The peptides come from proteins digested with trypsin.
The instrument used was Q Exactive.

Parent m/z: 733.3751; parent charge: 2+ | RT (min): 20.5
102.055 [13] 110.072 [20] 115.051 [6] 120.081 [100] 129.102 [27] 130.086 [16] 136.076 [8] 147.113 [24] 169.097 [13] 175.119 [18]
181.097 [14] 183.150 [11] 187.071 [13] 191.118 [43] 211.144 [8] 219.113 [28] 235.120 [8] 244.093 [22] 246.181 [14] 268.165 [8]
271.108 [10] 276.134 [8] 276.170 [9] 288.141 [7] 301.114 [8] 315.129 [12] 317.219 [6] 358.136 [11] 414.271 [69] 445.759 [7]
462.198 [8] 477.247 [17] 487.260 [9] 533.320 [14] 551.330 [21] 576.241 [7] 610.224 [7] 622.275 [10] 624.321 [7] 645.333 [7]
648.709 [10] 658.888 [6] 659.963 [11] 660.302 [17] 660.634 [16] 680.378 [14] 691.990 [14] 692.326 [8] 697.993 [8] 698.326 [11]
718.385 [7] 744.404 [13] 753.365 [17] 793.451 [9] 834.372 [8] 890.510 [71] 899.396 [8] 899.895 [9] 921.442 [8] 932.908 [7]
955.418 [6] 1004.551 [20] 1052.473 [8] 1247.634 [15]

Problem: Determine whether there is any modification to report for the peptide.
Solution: Nope.

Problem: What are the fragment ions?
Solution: 147.11 [y1 +K] | 246.18 [y2 +V] | 317.22 [y3 +A] | 414.27 [y4 +P] | 551.33 [y5 +H] | 680.38 [y6 +E] | 793.45 [y7 +I] | 890.51 [y8 +P] | 445.76 [y8 2+] | 1004.55 [y9 +N] | 1247.63 [y12 +GGE] | 624.32 [y12 2+] | 219.11 [b2 +FA] | 276.13 [b3 +G] | 462.20 [b5 +GE] | 576.24 [b6 +N] | 1052.47 [b10] | 129.10 [y1-H2O] | 130.09 [y1-NH3] | 191.12 [a2] | 115.05 [int. GG] | 169.10 [int. PA] | 183.15 [int. PI-CO] | 187.07 [int. GE] | 211.14 [int. PI] | 235.12 [int. HP] | 244.09 [int. EN] | 268.17 [int. PAV] | 301.11 [int. GEN] | 315.13 [int. AGGE] | 358.14 [int. GGEN] | 477.25 [int. PIEH] | 645.33 [int. PIEHPA] | 102.06 [Imm-E] | 110.07 [Imm-H] | 120.08 [Imm-F]

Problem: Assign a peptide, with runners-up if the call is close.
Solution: {"FAGGENPIEHPAVK": "99%"}